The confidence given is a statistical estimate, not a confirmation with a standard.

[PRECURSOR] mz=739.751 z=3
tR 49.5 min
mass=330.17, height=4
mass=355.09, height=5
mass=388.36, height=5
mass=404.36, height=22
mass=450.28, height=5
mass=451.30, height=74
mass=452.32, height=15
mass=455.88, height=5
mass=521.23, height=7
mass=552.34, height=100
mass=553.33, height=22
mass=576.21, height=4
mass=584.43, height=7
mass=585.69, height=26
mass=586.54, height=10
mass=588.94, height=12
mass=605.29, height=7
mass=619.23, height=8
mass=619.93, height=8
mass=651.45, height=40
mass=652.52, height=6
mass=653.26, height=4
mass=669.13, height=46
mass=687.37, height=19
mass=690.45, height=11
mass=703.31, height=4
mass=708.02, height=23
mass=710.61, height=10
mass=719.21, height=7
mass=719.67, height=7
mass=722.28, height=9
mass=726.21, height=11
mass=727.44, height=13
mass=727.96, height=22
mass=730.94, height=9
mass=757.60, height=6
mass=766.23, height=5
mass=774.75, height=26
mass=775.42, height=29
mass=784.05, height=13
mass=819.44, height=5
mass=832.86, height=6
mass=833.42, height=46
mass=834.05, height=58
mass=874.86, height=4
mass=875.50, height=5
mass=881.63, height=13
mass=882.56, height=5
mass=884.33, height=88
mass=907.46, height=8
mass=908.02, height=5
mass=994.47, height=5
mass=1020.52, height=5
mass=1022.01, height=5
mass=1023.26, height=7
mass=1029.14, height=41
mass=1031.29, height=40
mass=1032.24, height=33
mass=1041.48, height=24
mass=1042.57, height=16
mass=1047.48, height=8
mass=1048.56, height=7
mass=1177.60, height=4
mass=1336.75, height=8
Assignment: [TMTpro]-VPDAPEQPVVTEVTK[TMTpro] - highly likely
Modified residues: a TMTpro tag on the N-terminus and a TMTpro tag on K15; Molecular formula: C87[13C]14H167N19[15N]4O31; Intensity explained: 54%; Source protein: Titin (Ttn, A2ASS6); Residues whose order the peaks leave open: P2-A4, P5-Q7, P8-V9, T11-E12
Identified fragments: 451.30 = y1 | 552.34 = y2 | 651.45 = y3 | 881.63 = y5 | 588.94 = y8^2 | 907.46 = y14^2 | 404.36 = b1 | 687.37 = b4 | 1041.48 = b7 | 521.23 = b7^2 | 619.23 = b9^2 | 1336.75 = b10 | 669.13 = b10^2 | 784.05 = b12^2 | 833.42 = b13^2 | 884.33 = b14^2 | 710.61 = b11-H2O^2 | 452.32 = y1+i | 553.33 = y2+i | 652.52 = y3+i | 882.56 = y5+i | 1042.57 = b7+i

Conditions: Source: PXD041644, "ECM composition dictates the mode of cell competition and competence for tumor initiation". Organism: Mus musculus. Protein cleavage by trypsin. The fragmentation method was CID, and the measurements were made on Orbitrap Fusion Lumos. Fragment m/z values are accurate only to about 0.5.